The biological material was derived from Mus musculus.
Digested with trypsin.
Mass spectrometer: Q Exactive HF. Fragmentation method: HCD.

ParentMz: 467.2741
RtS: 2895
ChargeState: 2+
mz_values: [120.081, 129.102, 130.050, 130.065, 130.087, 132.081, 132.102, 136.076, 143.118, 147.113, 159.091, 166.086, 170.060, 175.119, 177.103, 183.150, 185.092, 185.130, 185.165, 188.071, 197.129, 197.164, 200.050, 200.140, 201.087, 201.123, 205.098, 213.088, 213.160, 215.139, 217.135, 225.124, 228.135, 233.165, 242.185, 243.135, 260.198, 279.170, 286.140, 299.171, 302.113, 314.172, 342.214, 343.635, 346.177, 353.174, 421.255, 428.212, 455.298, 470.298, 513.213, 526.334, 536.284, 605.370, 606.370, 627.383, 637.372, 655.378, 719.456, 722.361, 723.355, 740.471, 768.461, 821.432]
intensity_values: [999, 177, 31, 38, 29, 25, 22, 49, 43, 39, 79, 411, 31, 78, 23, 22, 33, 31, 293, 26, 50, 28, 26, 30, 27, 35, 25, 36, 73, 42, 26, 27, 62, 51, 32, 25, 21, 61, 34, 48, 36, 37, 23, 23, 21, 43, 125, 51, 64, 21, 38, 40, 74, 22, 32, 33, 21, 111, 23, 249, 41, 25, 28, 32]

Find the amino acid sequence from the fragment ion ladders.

The precursor's neutral mass is 932.534 Da, given m/z 467.2741 and charge 2+.

b series, N-terminal end first, starting from the mass of a proton (1.007):
b 342.214: +341.207 = a stretch that the mass alone does not identify
b 455.298: +113.084 = L/I
b 526.334: +71.036 = A
b 655.378: +129.044 = E
b 768.461: +113.083 = L/I
Subtract the last b ion from the whole peptide (MH+, less water): 147.07 = F

Reading, N- to C-terminus: {341.207}LAELF (unresolved stretches are given as masses). I and L are not distinguished.

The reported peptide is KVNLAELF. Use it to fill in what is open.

Gap 341.207 -> KVN (341.206)
Its calculated mass is 932.533 Da, and the precursor gives 932.534.

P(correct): 0.95
Peak identities: immonium F (120.08) | y(1)+ (166.09) | y(2)+ (279.17) | int(NLA) (299.17) | int(LAE) (314.17) | b(3)+ (342.21) | int(NLAE) (428.21) | b(4)+ (455.30) | b(5)+ (526.33) | a(6)+ (627.38) | b(6)-H2O+ (637.37) | b(6)+ (655.38) | a(7)+ (740.47) | b(7)+ (768.46)